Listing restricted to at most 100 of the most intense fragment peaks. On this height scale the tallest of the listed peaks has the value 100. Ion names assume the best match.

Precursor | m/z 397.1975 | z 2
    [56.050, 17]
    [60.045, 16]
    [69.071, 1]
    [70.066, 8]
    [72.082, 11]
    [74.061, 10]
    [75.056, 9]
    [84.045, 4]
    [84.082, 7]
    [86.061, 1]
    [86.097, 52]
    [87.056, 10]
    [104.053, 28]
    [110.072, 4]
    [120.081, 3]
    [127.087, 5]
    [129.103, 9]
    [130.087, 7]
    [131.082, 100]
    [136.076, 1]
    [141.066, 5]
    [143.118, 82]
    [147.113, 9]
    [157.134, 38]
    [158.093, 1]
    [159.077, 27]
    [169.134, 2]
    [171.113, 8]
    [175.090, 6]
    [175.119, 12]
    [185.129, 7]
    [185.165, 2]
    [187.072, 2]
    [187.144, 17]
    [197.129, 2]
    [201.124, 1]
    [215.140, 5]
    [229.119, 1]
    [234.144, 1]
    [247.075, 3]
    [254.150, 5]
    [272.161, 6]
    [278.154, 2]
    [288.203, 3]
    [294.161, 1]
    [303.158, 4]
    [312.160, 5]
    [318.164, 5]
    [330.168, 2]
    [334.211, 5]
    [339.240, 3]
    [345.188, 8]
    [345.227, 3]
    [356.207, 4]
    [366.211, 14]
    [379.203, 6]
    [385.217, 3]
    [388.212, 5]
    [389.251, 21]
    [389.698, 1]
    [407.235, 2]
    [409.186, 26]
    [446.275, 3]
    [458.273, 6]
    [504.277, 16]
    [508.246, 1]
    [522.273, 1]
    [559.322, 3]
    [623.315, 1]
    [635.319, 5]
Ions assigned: 175.119 [y1] | 288.203 [y2] | 389.251 [y3] | 504.277 [y4] | 635.319 [y5] | 318.164 [y5++] | 159.077 [b2] | 158.093 [y1-NH3] | 141.066 [b2-H2O] | 60.045 [a1] | 131.082 [a2] | 187.144 [internal-TL-CO] | 197.129 [internal-TL-H2O] | 215.140 [internal-TL] | 247.075 [internal-MD] | 330.168 [internal-DTL] | 74.061 [immonium T] | 86.097 [immonium L/I] | 104.053 [immonium M]
Putative IDs: {"SAMDTLR": "fairly high"}
Formula: C31H56N10O12S
Theoretical neutral mass: 792.3800 Da

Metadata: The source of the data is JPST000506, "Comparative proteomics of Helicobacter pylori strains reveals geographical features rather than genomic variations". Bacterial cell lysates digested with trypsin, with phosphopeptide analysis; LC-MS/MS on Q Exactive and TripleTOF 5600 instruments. Sample details: organism: Helicobacter pylori. Enzyme used for proteolysis: trypsin.